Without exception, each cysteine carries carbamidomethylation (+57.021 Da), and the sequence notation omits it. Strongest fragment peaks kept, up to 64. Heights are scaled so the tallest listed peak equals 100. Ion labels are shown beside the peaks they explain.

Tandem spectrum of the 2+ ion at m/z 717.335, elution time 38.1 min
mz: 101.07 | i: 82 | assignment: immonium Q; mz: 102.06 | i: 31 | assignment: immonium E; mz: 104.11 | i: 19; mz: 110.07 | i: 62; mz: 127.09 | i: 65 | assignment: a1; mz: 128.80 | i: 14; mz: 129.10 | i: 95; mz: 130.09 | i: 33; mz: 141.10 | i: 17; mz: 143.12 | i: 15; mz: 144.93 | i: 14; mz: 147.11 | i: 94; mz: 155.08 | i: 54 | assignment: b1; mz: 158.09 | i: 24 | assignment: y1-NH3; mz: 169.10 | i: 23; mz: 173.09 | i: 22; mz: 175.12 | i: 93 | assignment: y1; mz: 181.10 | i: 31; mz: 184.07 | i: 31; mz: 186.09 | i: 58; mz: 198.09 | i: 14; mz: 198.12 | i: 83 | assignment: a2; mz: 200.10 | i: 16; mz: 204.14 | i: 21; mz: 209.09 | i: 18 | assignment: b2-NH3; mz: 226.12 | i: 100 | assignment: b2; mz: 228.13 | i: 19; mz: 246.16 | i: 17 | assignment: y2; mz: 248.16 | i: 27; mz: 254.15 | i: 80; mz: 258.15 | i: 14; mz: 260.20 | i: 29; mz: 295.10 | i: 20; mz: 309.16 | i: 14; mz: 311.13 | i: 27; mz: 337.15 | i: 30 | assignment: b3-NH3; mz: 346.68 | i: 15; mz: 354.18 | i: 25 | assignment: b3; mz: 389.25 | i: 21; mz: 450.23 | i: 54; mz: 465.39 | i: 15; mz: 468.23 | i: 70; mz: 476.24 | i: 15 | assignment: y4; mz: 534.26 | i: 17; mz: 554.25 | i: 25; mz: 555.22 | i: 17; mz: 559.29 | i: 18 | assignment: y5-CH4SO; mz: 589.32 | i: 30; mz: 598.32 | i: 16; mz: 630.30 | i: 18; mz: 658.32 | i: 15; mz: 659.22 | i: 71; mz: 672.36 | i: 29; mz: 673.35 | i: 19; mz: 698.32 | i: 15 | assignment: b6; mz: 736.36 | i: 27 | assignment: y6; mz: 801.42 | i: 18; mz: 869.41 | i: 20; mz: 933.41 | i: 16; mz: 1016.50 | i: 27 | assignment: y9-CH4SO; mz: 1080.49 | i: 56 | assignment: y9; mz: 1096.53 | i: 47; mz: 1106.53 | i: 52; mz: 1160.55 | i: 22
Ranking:
1) [Delta:H(2)C(2)]-QAQSEQLM[Oxidation]ETAR - 0.90
Bond coverage: 7 of 11; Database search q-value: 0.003; Source protein: Uncharacterized protein (D9Q98_004762, A0A9D4YXR7); Organism: Chlorella vulgaris

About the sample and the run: The sample analysed here came from Chlorella vulgaris. Pellets bead-homogenised in TRIS/NaCl/TCEP buffer with CHAPS rinse; acetone precipitation, TCEP reduction, iodoacetamide alkylation, trypsin digestion, C18 stage-tip desalting; nano-LC reversed-phase C18 245 min gradient on Q Exactive, DDA Top10 HCD, label-free. Sample conditions: material: whole cells; treatment: spark discharge; extract: pellet; time: directly processed. Proteolysis: trypsin. The instrument was Q Exactive, and the fragmentation method was HCD.